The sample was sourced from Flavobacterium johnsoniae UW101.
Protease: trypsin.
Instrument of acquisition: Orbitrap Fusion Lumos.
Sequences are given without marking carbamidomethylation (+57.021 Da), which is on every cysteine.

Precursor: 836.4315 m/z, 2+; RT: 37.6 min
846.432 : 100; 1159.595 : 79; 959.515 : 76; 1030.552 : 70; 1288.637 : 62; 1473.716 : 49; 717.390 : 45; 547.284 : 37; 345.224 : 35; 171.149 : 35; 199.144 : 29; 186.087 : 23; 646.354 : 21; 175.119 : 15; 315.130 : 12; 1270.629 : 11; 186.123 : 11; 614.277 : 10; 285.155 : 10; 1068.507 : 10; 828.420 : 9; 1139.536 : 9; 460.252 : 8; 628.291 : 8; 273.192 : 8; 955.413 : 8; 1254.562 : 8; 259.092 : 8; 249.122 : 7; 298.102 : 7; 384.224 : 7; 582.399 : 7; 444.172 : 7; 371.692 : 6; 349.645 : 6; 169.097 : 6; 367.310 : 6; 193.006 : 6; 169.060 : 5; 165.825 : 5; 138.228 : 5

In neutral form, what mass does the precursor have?
1670.848 Da, calculated as (m/z − 1.00728) × 2.

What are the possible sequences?
VVGQEEAIEAVSDAVR, 99%

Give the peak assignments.
y1: 175.12
y3: 345.22
y4: 460.25
y5: 547.28
y6: 646.35
y7: 717.39
y8: 846.43
y9: 959.52
y10: 1030.55
y11: 1159.60
y12: 1288.64
y14: 1473.72
b2: 199.14
b4: 384.22
y8-H2O: 828.42
y12-H2O: 1270.63
a2: 171.15
internal-GQ: 186.09
internal-EE: 259.09
internal-VGQ: 285.16
internal-GQE: 315.13
internal-GQEE: 444.17

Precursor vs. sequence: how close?
The calculated m/z is 836.4310, so the error is +0.5 ppm.

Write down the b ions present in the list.
b2 and b4.